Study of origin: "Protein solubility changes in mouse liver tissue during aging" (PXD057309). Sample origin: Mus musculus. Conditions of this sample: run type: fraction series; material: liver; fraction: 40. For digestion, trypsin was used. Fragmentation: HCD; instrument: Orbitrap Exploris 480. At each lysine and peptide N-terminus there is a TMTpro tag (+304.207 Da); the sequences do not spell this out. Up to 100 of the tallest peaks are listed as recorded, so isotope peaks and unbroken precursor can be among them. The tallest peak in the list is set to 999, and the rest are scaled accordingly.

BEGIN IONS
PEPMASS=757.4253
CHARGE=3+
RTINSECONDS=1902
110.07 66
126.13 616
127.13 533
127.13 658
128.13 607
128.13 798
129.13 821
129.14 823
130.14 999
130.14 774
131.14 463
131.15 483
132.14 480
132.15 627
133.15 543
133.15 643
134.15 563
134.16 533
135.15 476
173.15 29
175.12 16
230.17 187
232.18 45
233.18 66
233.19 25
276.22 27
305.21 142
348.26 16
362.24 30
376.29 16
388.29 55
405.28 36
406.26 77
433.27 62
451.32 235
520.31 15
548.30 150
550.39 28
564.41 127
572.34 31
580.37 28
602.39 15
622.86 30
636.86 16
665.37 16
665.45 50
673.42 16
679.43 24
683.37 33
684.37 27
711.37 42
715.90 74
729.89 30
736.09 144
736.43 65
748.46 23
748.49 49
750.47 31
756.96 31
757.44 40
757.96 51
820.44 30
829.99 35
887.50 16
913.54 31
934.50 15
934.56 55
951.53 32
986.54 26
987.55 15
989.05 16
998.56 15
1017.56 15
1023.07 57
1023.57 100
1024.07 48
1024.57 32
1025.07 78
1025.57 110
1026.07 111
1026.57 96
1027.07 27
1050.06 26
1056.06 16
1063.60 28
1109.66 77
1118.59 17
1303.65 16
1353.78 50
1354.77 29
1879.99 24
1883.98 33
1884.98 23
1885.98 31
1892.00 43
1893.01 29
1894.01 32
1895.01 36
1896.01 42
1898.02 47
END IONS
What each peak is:
- y1 +K, 451.32
- y2 +L, 564.41
- y3 +T, 665.45
- y6 +GEM[+15.9949], 998.56
- b1 +Q, 433.27
- b2 +D, 548.30
- b3 +Y, 711.37
- b4²⁺ +K, 572.34
- b5²⁺ +E, 636.86
- b6²⁺ +G, 665.37
- b7²⁺ +E, 729.89
- y4-CH4SO, 748.49
- y6-CH4SO, 934.56
- y7-CH4SO, 1063.60
- a1, 405.28
- a2, 520.31
- a3, 683.37
- parent-CH4SO³⁺, 736.09
- tag ion, 305.21
- reporter, 126.13
- reporter, 127.13
- reporter, 127.13
- reporter, 128.13
- reporter, 128.13
- reporter, 129.13
- reporter, 129.14
- reporter, 130.14
- reporter, 130.14
- reporter, 131.14
- reporter, 131.15
- reporter, 132.14
- reporter, 132.15
- reporter, 133.15
- reporter, 133.15
- reporter, 134.15
- reporter, 134.16
- reporter, 135.15
- a3 13C, 684.37
- parent-CH4SO³⁺ 13C, 736.43
Call: QDYKEGEM[+15.9949]TLK (prob. 99%)
Mods: oxidation on M8 | Elemental formula: C81[13C]21H167N17[15N]6O31S | Theoretical neutral mass: 2269.2446 Da | Error: +4.2 ppm | Share of listed intensity explained: 84% | Backbone bonds with an ion: 10 of 10 | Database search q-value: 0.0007 | Protein: Proteasome subunit alpha type-4 (Psma4, Q9R1P0) | Protein's organism: Mus musculus